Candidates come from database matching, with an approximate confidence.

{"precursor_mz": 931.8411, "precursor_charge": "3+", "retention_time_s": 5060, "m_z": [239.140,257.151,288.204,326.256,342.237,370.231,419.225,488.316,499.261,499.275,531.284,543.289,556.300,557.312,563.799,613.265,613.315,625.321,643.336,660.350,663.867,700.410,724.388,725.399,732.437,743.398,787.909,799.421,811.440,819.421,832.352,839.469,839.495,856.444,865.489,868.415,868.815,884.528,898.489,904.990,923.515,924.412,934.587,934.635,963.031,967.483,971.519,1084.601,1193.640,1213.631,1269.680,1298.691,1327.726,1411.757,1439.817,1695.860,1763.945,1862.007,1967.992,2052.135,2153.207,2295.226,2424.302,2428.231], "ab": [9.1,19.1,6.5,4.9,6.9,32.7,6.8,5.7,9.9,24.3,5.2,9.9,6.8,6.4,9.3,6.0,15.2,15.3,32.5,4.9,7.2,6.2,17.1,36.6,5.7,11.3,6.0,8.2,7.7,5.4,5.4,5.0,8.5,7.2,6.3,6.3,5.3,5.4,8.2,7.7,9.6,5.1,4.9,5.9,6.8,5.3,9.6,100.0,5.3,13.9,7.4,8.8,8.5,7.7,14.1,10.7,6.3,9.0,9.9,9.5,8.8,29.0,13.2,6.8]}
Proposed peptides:
- (ac)-TLLEGSVGVEDLVLLEPLEQESLIR	secure
Mods: acetylation on the N-terminus
Monoisotopic mass: 2792.5059 Da
Error: -1.6 ppm
Matched intensity: 53%
Bonds covered: 14 of 24
Protein: Unconventional myosin-Ia (MYO1A, P10568)
Residues: 2-26
Organism: Bos taurus
Stretches of unproven order: T1-L2, E10-V13, P17-E21, S22-L23, I24-R25
Ion assignments: b2-H2O = 239.140, b2 = 257.151, y2 = 288.204, a3 = 342.237, b3 = 370.231, y4 = 488.316, b4 = 499.275, b5 = 556.300, b6-H2O = 625.321, b6 = 643.336, y11++ = 663.867, b7-H2O = 724.388, b8 = 799.421, y7-H2O = 856.444, b9 = 898.489, y9 = 1084.601, y10 = 1213.631, y12 = 1439.817, y18 = 2052.135, y21 = 2295.226, y22 = 2424.302

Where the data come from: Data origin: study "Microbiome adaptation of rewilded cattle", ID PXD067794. Taxonomy: Bos taurus. Conditions of this sample: material: feces; setting: rewilded free-ranging herd, forest and coastal foraging; extract: microbial cell protein, in-gel tryptic digest. For digestion, trypsin was used. These spectra were measured on timsTOF Pro.